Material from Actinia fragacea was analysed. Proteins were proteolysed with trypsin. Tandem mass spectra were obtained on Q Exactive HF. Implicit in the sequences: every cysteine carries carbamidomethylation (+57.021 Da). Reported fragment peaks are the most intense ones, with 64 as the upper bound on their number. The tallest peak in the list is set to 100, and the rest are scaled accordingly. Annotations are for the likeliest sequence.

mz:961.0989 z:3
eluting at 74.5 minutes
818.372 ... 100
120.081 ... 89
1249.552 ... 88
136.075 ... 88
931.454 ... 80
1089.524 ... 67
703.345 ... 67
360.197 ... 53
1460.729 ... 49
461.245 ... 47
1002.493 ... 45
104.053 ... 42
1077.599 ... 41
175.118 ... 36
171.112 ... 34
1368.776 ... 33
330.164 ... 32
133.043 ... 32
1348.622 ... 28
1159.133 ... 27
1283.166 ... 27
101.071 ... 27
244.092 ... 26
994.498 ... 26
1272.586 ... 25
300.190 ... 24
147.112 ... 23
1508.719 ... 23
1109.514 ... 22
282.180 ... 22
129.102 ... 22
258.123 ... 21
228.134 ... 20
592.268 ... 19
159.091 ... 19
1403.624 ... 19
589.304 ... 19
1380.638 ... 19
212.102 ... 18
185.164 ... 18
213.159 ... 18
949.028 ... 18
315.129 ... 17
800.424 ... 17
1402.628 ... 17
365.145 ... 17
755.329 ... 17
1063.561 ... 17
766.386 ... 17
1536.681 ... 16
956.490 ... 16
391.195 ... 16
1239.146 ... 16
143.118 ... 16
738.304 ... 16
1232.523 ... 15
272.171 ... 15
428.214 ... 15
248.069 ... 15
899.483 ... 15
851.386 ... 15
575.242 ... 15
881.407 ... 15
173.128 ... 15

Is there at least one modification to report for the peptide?
Modifications to report: none.

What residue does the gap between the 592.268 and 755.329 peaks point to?
The gap comes to 163.061. The residue that fits is tyrosine (Y), residue mass 163.063.

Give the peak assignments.
175.118 [y1], 360.197 [y3], 461.245 [y4], 589.304 [y5], 703.345 [y6], 818.372 [y7], 931.454 [y8], 1002.493 [y9], 1089.524 [y10], 1249.552 [y11], 1348.622 [y12], 1536.681 [y14], 365.145 [b3], 592.268 [b5], 755.329 [b6], 1402.628 [b13], 1232.523 [y11-NH3], 575.242 [b5-NH3], 738.304 [b6-NH3], 851.386 [b7-NH3], 143.118 [int. IG-CO], 171.112 [int. IG], 228.134 [int. NL], 244.092 [int. GEG], 248.069 [int. CS], 315.129 [int. GEGA], 391.195 [int. LNY], 101.071 [immonium Q], 104.053 [immonium M], 133.043 [immonium C(cam)], 136.075 [immonium Y], 1403.624 [b13 isotope]

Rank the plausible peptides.
YSNLNYIGEGAYGMVCSALDNQTGQR
Chance of being right: 0.99
Runners-up: -

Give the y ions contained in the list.
y1, y3, y4, y5, y6, y7, y8, y9, y10, y11, y12 and y14.

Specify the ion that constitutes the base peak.
The ion y7 accounts for m/z 818.372: the last 7 residues (DNQTGQR), charge 1+.

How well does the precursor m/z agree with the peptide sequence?
Expected m/z 961.1008; deviation -2.0 ppm.

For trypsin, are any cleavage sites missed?
There are none.